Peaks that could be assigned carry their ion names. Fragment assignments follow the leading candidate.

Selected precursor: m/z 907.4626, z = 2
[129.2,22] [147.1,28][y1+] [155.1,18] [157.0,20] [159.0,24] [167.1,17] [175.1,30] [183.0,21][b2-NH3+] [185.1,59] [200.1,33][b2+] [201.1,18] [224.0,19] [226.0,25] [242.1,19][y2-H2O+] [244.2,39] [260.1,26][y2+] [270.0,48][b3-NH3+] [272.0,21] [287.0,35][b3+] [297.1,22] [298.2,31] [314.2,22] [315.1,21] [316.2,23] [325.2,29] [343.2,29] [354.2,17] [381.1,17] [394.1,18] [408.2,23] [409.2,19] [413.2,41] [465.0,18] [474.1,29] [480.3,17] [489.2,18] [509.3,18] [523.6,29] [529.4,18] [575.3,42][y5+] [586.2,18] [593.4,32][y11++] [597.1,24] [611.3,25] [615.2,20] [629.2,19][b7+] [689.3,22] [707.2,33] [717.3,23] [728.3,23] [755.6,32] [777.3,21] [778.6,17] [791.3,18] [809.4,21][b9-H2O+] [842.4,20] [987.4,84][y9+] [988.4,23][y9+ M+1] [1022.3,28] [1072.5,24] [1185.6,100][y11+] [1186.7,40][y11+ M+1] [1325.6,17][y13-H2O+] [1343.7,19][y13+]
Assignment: QASPSGTPTPEADTTLLK
Confidence: 0.99
Modifications: none | Molecular formula: C77H128N20O30 | Monoisotopic mass: 1812.9105 Da | Mass error: +0.1 ppm | Bonds covered: 8 of 17 | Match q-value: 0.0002 | Residues whose order the peaks leave open: Q1-A2, P4-S5, G6-T7, P8-T9, P10-D13, T14-L16

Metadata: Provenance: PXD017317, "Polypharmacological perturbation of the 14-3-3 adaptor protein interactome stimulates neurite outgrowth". Organism: Rattus norvegicus. The sample: material: cortical neuron lysate; time: 7 days in vitro; extract: GST-14-3-3 epsilon pull-down. enzyme=trypsin. Tandem mass spectra were obtained on Orbitrap Fusion. Expect fragment mass errors of up to 0.5 m/z.